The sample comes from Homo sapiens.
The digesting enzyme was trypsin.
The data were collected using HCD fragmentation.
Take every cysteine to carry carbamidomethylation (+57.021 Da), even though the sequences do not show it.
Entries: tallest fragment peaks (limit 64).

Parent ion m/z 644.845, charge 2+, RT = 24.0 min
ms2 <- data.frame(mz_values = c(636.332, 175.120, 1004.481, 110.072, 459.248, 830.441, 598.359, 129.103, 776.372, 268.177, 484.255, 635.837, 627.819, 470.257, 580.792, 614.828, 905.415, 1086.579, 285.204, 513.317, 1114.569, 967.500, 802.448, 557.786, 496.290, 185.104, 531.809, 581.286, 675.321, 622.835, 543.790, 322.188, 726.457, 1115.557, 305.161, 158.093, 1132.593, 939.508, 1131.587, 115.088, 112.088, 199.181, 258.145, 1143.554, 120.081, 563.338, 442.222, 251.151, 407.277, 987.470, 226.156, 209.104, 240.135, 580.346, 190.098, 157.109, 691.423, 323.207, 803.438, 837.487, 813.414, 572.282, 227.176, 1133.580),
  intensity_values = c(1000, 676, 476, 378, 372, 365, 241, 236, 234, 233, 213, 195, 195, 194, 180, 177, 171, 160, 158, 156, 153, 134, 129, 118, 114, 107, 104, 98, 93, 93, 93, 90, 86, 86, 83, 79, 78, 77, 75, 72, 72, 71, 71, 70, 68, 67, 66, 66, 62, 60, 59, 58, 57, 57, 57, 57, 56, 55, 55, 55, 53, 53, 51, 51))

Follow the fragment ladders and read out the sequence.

Charge 2+ and m/z 644.845 put the neutral mass of the precursor at 1287.675 Da.

y ions: C-terminus first, starting mass water plus a proton (19.018):
y1 175.120: +156.102 = R
y2 322.188: +147.068 = F
y3 459.248: +137.060 = H
y5 675.321: +216.073 = tentatively D + T, or E + S, order unknown
y6 776.372: +101.051 = T
y7 905.415: +129.043 = E
y8 1004.481: +99.066 = V
From the final y ion to the whole peptide (MH+): 284.20 = tentatively K + R, order unknown

The b series is read from the N-terminus and starts from a proton (1.007):
b2 285.204: +284.197 = tentatively K + R, order unknown
b4 513.317: +228.113 = tentatively D + L/I, or E + V, or M + P, order unknown
b(n) 830.441: +317.124 = tentatively M + W, order unknown
b(n) 967.500: +137.059 = H
b(n) 1114.569: +147.069 = F
From the final b ion to the full peptide (MH+, water subtracted): 156.10 = R

Reading, N- to C-terminus: <gap 284.197>VET<gap 216.073>HFR (unresolved stretches are given as masses).

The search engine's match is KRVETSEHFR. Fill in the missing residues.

KR accounts for the 284.197 gap (calc. 284.196).
SE accounts for the 216.073 gap (calc. 216.075).
The whole peptide comes to 1287.668 Da, against 1287.675 measured.

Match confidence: near certain, 99%
Peaks accounted for:
ion	m/z
y1	175.12
y2	322.19
y3	459.25
y5	675.32
y6	776.37
y7	905.42
y8	1004.48
y9++	580.79
b2	285.20
b4	513.32
b7	830.44
b8	967.50
b8++	484.26
b9	1114.57
b9++	557.79
y1-H2O	157.11
y1-NH3	158.09
y2-NH3	305.16
y3-NH3	442.22
y9-NH3	1143.55
y9-NH3++	572.28
b2-NH3	268.18
b4-NH3	496.29
b7-NH3	813.41
a7	802.45
a8	939.51
a9	1086.58
parent-H2O++	635.84
parent-NH3++	636.33
immonium H	110.07
immonium R-NH3	112.09
immonium F	120.08